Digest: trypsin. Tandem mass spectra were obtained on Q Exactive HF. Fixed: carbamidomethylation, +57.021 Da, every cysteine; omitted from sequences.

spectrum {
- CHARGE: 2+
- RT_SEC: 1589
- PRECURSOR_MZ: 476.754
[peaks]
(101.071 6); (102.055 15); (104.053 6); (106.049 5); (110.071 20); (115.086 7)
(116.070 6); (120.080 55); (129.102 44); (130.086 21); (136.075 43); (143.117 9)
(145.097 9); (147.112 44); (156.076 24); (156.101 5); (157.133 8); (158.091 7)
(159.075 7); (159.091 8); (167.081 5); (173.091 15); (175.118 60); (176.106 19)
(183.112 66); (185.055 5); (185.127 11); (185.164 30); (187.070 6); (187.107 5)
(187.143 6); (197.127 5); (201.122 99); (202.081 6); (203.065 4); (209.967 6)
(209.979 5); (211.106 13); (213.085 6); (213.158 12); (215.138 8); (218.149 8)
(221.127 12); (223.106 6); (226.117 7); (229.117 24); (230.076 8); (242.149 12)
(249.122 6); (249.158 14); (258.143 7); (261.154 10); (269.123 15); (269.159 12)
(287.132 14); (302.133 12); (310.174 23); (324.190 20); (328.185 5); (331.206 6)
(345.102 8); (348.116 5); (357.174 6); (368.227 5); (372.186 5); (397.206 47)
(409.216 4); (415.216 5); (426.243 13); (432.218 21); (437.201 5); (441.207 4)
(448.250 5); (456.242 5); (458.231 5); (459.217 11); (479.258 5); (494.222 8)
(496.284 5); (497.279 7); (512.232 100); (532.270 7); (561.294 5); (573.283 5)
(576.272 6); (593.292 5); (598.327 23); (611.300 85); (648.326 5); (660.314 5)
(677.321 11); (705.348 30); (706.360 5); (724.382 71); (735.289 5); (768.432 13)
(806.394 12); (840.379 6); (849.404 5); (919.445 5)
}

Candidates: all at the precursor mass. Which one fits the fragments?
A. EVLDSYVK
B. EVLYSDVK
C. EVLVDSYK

Which one? C, EVLVDSYK. Count of matched b and y ions: 6 for A, 5 for B and 8 for C.

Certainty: 0.99
Assigned peaks: 147.11 [y_1] | 310.17 [y_2] | 397.21 [y_3] | 512.23 [y_4] | 611.30 [y_5] | 724.38 [y_6] | 229.12 [b_2] | 806.39 [b_7] | 129.10 [y_1-H2O] | 130.09 [y_1-NH3] | 494.22 [y_4-H2O] | 593.29 [y_5-H2O] | 211.11 [b_2-H2O] | 324.19 [b_3-H2O] | 102.06 [a_1] | 201.12 [a_2] | 185.06 [internal-DS-H2O] | 185.16 [internal-VL-CO] | 203.07 [internal-DS] | 213.16 [internal-VL] | 302.13 [internal-VDS] | 328.19 [internal-LVD] | 415.22 [internal-LVDS] | 136.08 [Imm-Y]